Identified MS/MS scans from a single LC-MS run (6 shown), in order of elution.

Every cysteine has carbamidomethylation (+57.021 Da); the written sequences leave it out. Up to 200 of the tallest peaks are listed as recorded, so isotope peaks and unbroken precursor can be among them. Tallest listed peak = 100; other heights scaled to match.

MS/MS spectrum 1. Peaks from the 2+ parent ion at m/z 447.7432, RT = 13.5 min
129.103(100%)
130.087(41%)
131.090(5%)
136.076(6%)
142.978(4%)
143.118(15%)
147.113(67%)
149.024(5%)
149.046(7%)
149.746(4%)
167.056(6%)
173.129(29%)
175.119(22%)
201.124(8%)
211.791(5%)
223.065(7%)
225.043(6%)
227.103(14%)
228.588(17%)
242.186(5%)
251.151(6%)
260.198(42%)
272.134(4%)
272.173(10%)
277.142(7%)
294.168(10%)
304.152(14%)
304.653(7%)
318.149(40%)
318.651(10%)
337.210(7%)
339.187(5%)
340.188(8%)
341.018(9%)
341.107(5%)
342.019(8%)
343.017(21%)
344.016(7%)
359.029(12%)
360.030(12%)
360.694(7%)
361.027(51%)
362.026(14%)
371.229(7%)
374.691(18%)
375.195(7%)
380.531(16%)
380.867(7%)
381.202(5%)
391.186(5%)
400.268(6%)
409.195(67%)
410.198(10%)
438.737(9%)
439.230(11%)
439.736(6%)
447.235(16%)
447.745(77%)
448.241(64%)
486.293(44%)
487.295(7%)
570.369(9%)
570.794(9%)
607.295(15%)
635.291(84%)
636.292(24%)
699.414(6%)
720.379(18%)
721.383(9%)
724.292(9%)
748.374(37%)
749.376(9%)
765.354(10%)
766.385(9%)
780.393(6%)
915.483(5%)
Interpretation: HRDPELK
Match confidence: fairly high, 90%
Neutral mass: 893.472 Da
Fragment matches: y1-H2O (129.103); b5 (635.291); precursor++ (447.745); y1 (147.113); b3 (409.195); y4 (486.293); y2 (260.198); y1-NH3 (130.087); b5++ (318.149); b6 (748.374); b5 iso1 (636.292); b6++ (374.691); a6 (720.379); a5 (607.295); internal PE (227.103); precursor-NH3++ (439.230); b5++ iso1 (318.651); b3 iso1 (410.198); b2 (294.168); a6 iso1 (721.383); b6 iso1 (749.376); precursor-H2O++ (438.737); internal PEL (340.188); b2-NH3 (277.142); b6++ iso1 (375.195); y4 iso1 (487.295); y3-H2O (371.229); precursor-NH3++ iso1 (439.736); a3 (381.202); y1-NH3 iso1 (131.090); y2-H2O (242.186); b3-H2O (391.186); internal RD (272.134)

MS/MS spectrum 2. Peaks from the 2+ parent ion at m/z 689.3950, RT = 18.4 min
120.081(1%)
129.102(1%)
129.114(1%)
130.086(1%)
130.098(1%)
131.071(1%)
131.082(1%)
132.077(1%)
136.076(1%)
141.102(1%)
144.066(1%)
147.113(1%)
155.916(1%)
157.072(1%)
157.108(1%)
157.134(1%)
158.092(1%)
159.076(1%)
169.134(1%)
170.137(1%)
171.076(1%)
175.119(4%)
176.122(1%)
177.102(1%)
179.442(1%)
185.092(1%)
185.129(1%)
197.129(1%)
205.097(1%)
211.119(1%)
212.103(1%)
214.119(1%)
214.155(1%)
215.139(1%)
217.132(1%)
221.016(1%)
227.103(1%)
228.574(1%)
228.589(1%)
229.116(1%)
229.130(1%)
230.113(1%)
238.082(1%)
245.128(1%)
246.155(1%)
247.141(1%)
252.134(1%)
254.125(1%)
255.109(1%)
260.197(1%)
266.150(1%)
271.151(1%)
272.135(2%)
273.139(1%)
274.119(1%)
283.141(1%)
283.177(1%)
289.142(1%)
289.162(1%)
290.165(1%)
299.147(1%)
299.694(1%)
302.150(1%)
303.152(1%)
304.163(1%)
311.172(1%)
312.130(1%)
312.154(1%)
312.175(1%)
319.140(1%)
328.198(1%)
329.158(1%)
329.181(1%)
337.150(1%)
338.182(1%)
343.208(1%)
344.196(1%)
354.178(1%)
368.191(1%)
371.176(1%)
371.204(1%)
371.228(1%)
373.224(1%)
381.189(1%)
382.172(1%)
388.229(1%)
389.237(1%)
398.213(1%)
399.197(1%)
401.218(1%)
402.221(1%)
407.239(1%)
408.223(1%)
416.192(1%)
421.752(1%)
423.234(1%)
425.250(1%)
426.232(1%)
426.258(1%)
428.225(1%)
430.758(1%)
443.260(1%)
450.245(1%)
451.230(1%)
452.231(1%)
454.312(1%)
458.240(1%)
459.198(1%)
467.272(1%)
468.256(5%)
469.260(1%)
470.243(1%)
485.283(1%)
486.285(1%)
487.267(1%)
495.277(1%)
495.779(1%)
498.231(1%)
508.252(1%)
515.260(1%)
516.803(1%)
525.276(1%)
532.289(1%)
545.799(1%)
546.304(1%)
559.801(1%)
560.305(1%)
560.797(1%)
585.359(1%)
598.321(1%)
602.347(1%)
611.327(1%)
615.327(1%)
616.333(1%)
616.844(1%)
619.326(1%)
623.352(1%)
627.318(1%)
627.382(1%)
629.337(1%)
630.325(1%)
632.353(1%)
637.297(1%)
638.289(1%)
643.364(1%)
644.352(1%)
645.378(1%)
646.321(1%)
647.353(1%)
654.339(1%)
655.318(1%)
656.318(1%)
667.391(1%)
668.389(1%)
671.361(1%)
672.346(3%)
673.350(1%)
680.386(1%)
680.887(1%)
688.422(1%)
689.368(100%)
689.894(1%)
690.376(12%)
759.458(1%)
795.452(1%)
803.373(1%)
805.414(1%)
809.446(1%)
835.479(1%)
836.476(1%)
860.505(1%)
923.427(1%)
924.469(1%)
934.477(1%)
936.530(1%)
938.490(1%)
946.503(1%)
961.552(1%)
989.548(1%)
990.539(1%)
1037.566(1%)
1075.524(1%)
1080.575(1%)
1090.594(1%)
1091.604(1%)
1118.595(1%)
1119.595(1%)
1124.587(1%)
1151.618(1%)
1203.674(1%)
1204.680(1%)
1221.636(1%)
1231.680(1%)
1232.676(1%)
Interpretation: AIIRPHATEEIK
Match confidence: high, 99%
Neutral mass: 1376.775 Da
Fragment matches: b10 (1118.595); b10++ (559.801); y1 (147.113); b10 iso1 (1119.595); b10++ iso1 (560.305); y1-H2O (129.102); y2 (260.197); imm R (129.114); b4 (454.312); b9++ (495.277); b11 (1231.680); b9 (989.548); y1-NH3 (130.086); b11 iso1 (1232.676); a10 (1090.594); a11 (1203.674); b7 (759.458); b8++ (430.758); a2 (157.134); y8 (924.469); precursor-NH3++ (680.887); b9++ iso1 (495.779); a10 iso1 (1091.604); precursor-H2O++ (680.386); a9 (961.552); y9 (1080.575); b8 (860.505); a11 iso1 (1204.680); y3-H2O (371.228); y3 (389.237); y5 (619.326); b8-H2O++ (421.752); b2 (185.129)

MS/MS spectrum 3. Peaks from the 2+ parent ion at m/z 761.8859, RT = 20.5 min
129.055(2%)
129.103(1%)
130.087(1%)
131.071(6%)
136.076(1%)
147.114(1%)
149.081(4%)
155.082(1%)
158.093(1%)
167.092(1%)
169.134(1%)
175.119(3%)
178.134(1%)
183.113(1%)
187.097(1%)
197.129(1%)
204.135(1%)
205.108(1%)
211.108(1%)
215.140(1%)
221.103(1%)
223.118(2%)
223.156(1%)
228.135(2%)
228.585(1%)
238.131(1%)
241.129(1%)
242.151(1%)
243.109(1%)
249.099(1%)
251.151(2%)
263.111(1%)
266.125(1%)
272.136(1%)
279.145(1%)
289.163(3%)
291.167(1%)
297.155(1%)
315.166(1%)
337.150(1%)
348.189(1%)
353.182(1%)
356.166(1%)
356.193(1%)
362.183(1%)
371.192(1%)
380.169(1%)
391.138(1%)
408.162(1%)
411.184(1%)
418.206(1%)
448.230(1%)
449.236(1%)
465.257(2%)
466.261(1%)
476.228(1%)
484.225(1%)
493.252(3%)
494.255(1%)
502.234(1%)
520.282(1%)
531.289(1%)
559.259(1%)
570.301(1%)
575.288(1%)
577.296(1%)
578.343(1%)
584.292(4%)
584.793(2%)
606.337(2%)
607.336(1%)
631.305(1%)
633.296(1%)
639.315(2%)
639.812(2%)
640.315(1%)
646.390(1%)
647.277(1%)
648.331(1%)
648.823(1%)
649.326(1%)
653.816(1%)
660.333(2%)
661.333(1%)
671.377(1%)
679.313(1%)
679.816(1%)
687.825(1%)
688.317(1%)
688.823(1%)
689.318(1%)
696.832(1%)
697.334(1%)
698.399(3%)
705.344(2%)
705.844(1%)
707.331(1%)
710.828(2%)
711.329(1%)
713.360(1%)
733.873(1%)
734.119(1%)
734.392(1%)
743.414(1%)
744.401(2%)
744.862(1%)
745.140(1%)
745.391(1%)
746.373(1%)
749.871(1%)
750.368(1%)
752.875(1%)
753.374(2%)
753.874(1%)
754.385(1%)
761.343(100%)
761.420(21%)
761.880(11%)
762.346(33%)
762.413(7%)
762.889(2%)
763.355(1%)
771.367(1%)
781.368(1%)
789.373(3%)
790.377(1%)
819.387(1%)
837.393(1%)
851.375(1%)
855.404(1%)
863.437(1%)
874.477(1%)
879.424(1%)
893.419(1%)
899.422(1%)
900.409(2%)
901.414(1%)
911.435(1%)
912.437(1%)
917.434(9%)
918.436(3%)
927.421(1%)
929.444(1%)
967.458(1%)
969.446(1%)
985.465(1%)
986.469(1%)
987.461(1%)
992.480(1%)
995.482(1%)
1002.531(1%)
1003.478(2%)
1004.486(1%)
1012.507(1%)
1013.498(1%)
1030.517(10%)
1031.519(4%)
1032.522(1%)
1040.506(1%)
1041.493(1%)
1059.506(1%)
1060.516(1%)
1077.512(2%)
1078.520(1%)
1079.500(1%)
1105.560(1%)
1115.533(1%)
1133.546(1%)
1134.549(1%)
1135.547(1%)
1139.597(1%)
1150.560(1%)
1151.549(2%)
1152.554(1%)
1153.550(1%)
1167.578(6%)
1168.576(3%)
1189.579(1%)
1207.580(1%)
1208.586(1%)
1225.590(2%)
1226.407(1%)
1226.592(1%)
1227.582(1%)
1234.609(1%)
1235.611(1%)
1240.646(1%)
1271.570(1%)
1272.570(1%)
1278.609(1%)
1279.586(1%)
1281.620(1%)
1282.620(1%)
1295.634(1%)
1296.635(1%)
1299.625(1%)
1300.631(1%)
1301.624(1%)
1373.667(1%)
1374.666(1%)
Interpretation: INQHLQEELENR
Match confidence: high, 99%
Neutral mass: 1521.757 Da
Fragment matches: precursor++ (761.880); y8 (1030.517); y7 (917.434); y9 (1167.578); y9++ (584.292); y8 iso1 (1031.519); y6 (789.373); y7 iso1 (918.436); b4 (493.252); y1 (175.119); y2 (289.163); y9 iso1 (1168.576); y11++ (705.344); y10-NH3++ (639.812); y9++ iso1 (584.793); precursor-NH3++ (753.374); a4 (465.257); y5 (660.333); y10-H2O++ (639.315); b5 (606.337); b2 (228.135); y7-NH3 (900.409); internal HL (251.151); y4 (531.289); y11++ iso1 (705.844); precursor-NH3++ iso1 (753.874); b3 (356.193); y10 (1295.634); y6 iso1 (790.377); a5 (578.343); y7-H2O (899.422); internal HL-CO (223.156); y3 (418.206); y10 iso1 (1296.635); y11-NH3++ (696.832); b8 (992.480); b6 (734.392); y11-NH3++ iso1 (697.334); internal NQH (380.169); y8-NH3 (1013.498); y10-NH3 (1278.609); b10 (1234.609); y10-NH3++ iso1 (640.315); internal QH (266.125); internal NQ (243.109); precursor-H2O++ (752.875); b7 (863.437); b9 (1105.560); y8 iso2 (1032.522); y9-H2O++ (575.288); internal LQE (371.192); b4 iso1 (494.255); y2-NH3 (272.136); y1-NH3 (158.093); b2-NH3 (211.108); b4-NH3 (476.228); internal LQ (242.151); y5 iso1 (661.333); y9-NH3 (1150.560); y7-NH3 iso1 (901.414); b5 iso1 (607.336); y6-H2O (771.367); y8-H2O (1012.507); internal QH-CO (238.131); internal LQE-H2O (353.182); a4 iso1 (466.261); b10 iso1 (1235.611)

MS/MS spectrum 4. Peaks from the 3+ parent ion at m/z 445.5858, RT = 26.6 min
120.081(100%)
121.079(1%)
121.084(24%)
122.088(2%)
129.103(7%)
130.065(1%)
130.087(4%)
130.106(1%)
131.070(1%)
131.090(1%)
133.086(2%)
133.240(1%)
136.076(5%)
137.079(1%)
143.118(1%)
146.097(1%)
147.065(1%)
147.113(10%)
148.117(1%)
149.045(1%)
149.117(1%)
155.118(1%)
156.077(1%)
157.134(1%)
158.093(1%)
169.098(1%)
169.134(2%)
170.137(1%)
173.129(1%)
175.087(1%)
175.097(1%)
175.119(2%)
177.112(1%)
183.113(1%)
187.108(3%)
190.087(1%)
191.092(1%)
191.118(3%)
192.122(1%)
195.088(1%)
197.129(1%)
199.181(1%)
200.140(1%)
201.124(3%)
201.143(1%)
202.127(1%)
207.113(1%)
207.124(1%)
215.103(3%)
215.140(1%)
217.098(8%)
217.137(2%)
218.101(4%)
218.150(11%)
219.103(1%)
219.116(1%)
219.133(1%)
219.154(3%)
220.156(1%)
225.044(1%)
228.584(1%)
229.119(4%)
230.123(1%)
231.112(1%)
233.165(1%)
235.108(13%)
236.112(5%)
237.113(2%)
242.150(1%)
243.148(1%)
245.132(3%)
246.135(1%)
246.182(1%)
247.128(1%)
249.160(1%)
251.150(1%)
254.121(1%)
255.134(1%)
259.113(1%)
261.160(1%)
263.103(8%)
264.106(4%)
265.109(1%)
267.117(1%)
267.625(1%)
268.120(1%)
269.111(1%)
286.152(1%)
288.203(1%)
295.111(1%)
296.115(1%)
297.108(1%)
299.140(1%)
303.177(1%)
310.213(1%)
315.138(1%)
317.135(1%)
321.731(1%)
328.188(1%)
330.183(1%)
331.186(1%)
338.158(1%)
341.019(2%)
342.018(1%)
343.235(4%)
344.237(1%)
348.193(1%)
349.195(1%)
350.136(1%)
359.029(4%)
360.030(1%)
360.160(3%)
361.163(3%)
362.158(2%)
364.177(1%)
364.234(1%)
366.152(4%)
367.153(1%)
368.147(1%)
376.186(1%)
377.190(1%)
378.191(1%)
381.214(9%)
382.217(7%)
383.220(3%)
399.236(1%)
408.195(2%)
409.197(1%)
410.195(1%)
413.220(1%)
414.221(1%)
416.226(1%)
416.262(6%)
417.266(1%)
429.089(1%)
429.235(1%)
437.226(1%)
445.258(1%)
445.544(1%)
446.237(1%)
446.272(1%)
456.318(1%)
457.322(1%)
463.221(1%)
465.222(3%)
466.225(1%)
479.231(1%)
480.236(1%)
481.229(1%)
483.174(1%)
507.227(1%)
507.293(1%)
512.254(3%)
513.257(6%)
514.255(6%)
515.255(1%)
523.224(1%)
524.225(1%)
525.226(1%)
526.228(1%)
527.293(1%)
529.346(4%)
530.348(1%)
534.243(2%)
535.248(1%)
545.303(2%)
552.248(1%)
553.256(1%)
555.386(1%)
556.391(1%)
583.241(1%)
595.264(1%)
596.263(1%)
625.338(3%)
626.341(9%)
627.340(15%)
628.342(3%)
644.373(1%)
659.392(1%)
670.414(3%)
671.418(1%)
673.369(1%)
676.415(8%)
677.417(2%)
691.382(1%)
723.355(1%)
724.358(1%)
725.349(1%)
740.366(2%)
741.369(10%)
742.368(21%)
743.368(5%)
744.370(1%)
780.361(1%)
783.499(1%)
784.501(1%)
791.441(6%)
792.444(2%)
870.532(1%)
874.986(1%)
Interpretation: HGGNVSLDVLPVK
Match confidence: fairly high, 90%
Neutral mass: 1333.736 Da
Fragment matches: y1 (147.113); y1-H2O (129.103); y3 (343.235); b4 (366.152); y1-NH3 (130.087); b5 (465.222); y6 (670.414); b6-H2O (534.243); b6-H2O++ (267.625); a5 (437.226); y1 iso1 (148.117); b6 (552.248); y1-H2O iso1 (130.106); y6 iso1 (671.418); y4 (456.318); b4 iso1 (367.153); y7 (783.499); b5 iso1 (466.225); y1-NH3 iso1 (131.090); y5 (555.386); b8 (780.361); y7 iso1 (784.501); y3 iso1 (344.237); b2 (195.088); b6-H2O iso1 (535.248); y8 (870.532); y4 iso1 (457.322); b6 iso1 (553.256); y5 iso1 (556.391); a4 (338.158); y2 (246.182)

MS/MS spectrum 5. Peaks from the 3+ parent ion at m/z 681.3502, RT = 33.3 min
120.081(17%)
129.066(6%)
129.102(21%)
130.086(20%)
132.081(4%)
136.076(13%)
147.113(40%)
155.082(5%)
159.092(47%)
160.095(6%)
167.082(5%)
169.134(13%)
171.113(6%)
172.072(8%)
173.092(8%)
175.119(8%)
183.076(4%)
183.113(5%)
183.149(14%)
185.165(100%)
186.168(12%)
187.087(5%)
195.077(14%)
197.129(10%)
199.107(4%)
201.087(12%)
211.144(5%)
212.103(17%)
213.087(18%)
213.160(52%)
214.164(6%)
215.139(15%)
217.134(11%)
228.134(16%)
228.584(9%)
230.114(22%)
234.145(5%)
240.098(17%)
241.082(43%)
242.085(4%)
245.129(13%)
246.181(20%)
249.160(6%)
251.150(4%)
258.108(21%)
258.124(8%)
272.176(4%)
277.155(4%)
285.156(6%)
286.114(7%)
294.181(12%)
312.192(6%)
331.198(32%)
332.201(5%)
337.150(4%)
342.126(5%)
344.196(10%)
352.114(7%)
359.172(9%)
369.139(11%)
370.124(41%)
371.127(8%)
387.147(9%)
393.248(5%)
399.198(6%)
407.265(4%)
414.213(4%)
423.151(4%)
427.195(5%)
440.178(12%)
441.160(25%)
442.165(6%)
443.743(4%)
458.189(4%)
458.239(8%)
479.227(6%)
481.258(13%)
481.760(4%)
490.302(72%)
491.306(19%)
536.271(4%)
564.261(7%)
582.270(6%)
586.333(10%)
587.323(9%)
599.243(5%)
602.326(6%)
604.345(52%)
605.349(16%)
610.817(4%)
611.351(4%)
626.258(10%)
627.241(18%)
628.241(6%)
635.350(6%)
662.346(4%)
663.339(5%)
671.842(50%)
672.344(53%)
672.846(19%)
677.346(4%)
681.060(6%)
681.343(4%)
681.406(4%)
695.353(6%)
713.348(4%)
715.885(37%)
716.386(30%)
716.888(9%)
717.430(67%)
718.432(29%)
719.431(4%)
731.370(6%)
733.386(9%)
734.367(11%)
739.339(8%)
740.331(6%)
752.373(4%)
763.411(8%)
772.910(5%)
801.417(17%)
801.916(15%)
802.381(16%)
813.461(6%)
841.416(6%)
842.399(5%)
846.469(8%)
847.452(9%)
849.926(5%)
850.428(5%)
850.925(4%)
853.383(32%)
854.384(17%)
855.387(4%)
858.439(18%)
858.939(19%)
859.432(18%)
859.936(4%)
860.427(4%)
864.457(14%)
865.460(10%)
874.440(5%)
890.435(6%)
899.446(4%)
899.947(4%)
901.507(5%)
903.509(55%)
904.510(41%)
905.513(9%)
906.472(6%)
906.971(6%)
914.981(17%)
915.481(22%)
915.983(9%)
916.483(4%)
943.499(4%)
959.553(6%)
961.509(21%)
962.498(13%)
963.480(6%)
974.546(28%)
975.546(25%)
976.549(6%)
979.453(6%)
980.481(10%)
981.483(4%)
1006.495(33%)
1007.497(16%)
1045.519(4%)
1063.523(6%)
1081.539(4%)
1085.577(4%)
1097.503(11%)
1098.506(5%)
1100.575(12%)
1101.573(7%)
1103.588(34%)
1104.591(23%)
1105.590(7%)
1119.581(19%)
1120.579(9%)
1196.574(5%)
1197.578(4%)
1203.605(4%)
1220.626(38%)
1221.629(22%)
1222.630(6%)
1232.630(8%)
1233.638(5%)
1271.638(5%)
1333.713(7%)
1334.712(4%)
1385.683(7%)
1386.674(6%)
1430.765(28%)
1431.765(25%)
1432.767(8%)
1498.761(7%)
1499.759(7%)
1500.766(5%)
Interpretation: EAMLHLGIDTPTQNNIFK
Match confidence: fairly high, 90%
Neutral mass: 2041.029 Da
Fragment matches: y1 (147.113); y8 (961.509); y1-H2O (129.102); y1-NH3 (130.086); imm F (120.081); y7 (864.457); y8++ (481.258); y2 (294.181); b2 (201.087); b7-H2O (734.367); b9 (980.481); y7 iso1 (865.460); b8-H2O (847.452); y6 (763.411); a2 (173.092); b5-H2O (564.261); b10-H2O (1063.523); y5 (635.350); b5 (582.270); b6 (695.353); b10 (1081.539); b6-H2O (677.346); b9 iso1 (981.483); y8++ iso1 (481.760); y2-NH3 (277.155); b2-H2O (183.076); b7 (752.373); y8-H2O (943.499); y3 (407.265)

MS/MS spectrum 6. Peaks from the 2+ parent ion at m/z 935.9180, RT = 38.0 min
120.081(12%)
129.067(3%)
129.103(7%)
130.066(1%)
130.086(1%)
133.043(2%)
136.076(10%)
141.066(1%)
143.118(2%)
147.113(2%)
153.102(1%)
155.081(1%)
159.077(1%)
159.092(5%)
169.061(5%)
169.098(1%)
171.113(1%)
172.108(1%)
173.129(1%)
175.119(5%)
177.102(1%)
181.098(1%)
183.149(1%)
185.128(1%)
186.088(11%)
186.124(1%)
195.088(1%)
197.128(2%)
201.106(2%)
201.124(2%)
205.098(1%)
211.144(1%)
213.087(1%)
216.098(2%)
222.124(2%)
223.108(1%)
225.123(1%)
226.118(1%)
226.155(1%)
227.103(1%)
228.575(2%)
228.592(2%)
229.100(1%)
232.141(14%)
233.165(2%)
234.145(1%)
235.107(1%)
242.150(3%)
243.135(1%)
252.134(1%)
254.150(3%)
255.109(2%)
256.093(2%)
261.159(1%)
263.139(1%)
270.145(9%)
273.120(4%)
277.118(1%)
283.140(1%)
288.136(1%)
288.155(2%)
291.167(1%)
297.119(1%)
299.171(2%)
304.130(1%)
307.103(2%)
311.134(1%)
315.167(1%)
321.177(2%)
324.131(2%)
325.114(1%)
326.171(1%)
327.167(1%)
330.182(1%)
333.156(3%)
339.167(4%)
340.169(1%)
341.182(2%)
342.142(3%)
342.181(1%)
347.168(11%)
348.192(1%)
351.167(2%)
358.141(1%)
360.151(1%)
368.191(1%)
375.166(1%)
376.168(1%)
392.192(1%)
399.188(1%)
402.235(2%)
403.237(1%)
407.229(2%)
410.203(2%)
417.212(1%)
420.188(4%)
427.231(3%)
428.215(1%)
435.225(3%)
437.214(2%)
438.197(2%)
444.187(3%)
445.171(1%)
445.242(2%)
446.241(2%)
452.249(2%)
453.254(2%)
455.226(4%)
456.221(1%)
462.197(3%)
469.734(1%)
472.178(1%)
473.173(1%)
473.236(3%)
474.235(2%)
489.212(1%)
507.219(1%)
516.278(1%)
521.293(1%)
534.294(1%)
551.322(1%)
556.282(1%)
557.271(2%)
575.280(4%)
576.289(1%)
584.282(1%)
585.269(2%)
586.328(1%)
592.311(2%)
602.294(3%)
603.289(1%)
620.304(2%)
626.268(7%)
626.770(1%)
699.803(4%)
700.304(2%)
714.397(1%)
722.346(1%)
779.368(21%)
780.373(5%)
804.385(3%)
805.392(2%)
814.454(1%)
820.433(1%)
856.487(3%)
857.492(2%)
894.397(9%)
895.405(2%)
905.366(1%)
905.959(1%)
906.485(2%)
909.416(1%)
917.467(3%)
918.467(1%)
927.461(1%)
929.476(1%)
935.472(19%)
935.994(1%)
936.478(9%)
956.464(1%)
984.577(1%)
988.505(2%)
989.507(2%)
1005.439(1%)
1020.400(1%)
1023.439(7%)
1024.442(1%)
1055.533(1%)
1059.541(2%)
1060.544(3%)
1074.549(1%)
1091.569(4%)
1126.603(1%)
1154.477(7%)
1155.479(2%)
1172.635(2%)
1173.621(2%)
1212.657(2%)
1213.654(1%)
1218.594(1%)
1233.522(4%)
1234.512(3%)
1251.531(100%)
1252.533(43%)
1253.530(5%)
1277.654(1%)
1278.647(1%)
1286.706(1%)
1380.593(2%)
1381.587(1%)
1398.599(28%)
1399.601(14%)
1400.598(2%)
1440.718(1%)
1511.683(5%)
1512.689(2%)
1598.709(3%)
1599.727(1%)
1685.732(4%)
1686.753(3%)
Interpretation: GQSSLFPMEDGFLDDGR
Match confidence: high, 99%
Neutral mass: 1869.821 Da
Fragment matches: y11 (1251.531); y11 iso1 (1252.533); y12 (1398.599); y7 (779.368); y2 (232.141); y12 iso1 (1399.601); imm F (120.081); b2 (186.088); y3 (347.168); internal SSL-H2O (270.145); y8 (894.397); y10 (1154.477); y9 (1023.439); y11++ (626.268); y7 iso1 (780.373); b2-NH3 (169.061); y13 (1511.683); y11 iso2 (1253.530); y1 (175.119); y11-H2O (1233.522); y5 (575.280); y12++ (699.803); b3 (273.120); b5-H2O (455.226); internal SSLF (435.225); y14 (1598.709); b6-H2O (602.294); b4-H2O (342.142); b5 (473.236); y4-H2O (444.187); y4 (462.197); y5-H2O (557.271); internal QS (216.098); y10 iso1 (1155.479); internal SSL (288.155); b6 (620.304); y13 iso1 (1512.689); y8 iso1 (895.405); a5 (445.242); internal SL (201.124); b3-H2O (255.109); b3-NH3 (256.093); y12++ iso1 (700.304); internal LF-CO (233.165); y12 iso2 (1400.598); y12-H2O (1380.593); internal PM-CO (201.106); a6 (592.311); b5 iso1 (474.235); internal LF (261.159); internal SL-CO (173.129); internal GF (205.098); y11++ iso1 (626.770); b4 (360.151); internal PMED (473.173); internal GF-CO (177.102); y5 iso1 (576.289); y9 iso1 (1024.442); internal SLF-H2O (330.182); internal PME (358.141); y6 (722.346); y4-NH3 (445.171); internal PM (229.100); y12-H2O iso1 (1381.587); internal SLF (348.192); internal FPM (376.168)

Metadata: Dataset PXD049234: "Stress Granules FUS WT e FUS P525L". The sample was sourced from Homo sapiens. The study characterises the protein content of stress granules in a neural human cell model carrying wild-type FUS or the ALS-linked FUS P525L mutant. Stress granules induced by arsenite were immunoprecipitated through GFP-tagged G3BP1, with beads-only controls, in triplicate. Experimental condition: material: stress granule immunoprecipitate; genotype: FUS P525L; treatment: anti-GFP pull-down (GFP-G3BP1); stress: sodium arsenite 0.5 mM. Proteins were digested with trypsin. The fragmentation method was HCD, and the measurements were made on Orbitrap Exploris 480.